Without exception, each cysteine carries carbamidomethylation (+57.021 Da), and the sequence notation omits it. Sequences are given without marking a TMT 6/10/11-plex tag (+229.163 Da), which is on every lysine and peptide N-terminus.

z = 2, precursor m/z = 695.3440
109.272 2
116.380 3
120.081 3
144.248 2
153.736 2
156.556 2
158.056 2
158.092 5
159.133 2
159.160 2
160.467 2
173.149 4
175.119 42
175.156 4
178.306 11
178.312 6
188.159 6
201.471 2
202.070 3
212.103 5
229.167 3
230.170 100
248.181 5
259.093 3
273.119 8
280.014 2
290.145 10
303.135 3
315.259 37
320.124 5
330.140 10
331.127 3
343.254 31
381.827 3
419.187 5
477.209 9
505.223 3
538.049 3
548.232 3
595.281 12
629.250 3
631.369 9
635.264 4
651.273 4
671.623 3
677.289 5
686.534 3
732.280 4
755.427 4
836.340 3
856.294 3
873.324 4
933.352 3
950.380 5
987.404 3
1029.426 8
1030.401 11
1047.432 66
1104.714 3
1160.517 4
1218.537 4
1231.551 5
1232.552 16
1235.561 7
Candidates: {"IPNSNSEEDR": "99%"}
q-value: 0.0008; Organism: Mus musculus; Measured neutral mass: 1388.673 Da
Fragment ions: [(175.119, "y1"), (290.145, "y2"), (419.187, "y3"), (548.232, "y4"), (635.264, "y5"), (836.340, "y7"), (950.380, "y8"), (1047.432, "y9"), (343.254, "b1"), (755.427, "b5"), (158.092, "y1-NH3"), (273.119, "y2-NH3"), (732.280, "y6-NH3"), (933.352, "y8-NH3"), (1029.426, "y9-H2O"), (1030.401, "y9-NH3"), (315.259, "a1"), (212.103, "internal PN"), (259.093, "internal EE"), (331.127, "internal NSE"), (629.250, "internal PNSNSE"), (230.170, "cleaved tag")]

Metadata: Sample from Mus musculus. Recorded for this sample: material: jejunal tissue. Enzyme used for proteolysis: trypsin. How were the spectra acquired? On Orbitrap Fusion Lumos, using HCD.